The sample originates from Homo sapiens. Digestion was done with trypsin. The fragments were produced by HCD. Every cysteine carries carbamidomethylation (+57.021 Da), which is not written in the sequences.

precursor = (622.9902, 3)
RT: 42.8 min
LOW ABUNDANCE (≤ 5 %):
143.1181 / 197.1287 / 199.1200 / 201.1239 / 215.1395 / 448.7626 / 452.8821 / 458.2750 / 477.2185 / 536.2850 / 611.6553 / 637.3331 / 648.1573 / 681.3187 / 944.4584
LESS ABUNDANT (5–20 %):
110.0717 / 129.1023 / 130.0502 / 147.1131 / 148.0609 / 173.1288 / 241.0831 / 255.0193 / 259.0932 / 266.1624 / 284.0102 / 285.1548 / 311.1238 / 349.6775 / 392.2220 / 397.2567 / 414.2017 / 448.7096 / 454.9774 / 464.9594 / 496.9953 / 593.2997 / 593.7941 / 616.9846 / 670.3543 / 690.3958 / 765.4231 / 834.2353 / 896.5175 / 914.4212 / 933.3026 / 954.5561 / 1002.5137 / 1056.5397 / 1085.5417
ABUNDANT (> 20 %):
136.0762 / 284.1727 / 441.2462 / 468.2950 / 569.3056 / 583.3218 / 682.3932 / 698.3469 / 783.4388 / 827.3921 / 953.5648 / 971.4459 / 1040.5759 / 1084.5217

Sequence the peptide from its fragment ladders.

Precursor m/z 622.9902, charge 3+, neutral mass 1865.949 Da.

From a start of water plus a proton (19.018), the y ions read from the C-terminal end:
y1 147.1131: +128.0953 = K
y2 284.1727: +137.0596 = H
y3 397.2567: +113.0840 = L/I
y4 468.2950: +71.0383 = A
y5 583.3218: +115.0268 = D
y6 682.3932: +99.0714 = V
y7 783.4388: +101.0456 = T
y8 896.5175: +113.0787 = L/I
y10 1040.5759: +144.0584 = a gap that may be G + S (this step gives no order)
From: last y ion; to: whole peptide (MH+); difference: 826.38 = an open gap

b ions in order from the N-terminus, measured from a proton (1.007):
b ion 199.1200: +198.1127 = a gap that may be P + T (this step gives no order)
b ion 441.2462: +242.1262 = a gap that may be E + L/I, or K + N (this step gives no order)
b ion 569.3056: +128.0594 = Q
b ion 698.3469: +129.0413 = E
b ion 827.3921: +129.0452 = E
b ion 914.4212: +87.0291 = S
b ion 971.4459: +57.0247 = G
b ion 1084.5217: +113.0758 = L/I

Combined: [198.1127][242.1262]QEESGLTVDALHK. These steps give only the mass of each gap. Mass does not tell L from I, so L stands for either.

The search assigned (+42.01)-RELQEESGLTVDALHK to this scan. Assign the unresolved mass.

198.1127: (+42.01)-R, 198.112 by calculation
242.1262: EL, 242.127 by calculation
Total: 1865.948 Da calculated, 1865.949 Da from the precursor.

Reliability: 0.99
Ion assignments: b8 = 971.4459; y7 = 783.4388; b4 = 569.3056; b5 = 698.3469; y5 = 583.3218; y6 = 682.3932; b6 = 827.3921; y2 = 284.1727; b3 = 441.2462; y10 = 1040.5759; y4 = 468.2950; b9 = 1084.5217; y7++ = 392.2220; immonium H = 110.0717; y2-H2O = 266.1624; b7 = 914.4212; int EE-H2O = 241.0831; int TV-CO = 173.1288; y1 = 147.1131; y8 = 896.5175; a5 = 670.3543; b7-H2O++ = 448.7096; int EE = 259.0932; y1-H2O = 129.1023; b4++ = 285.1548; a9 = 1056.5397; precursor-H2O+++ = 616.9846; y3 = 397.2567; y7-H2O = 765.4231; b5++ = 349.6775; b6++ = 414.2017; y8++ = 448.7626; b8-H2O++ = 477.2185; b1 = 199.1200; int TV = 201.1239; b5-NH3 = 681.3187; int LT = 215.1395; int LT-H2O = 197.1287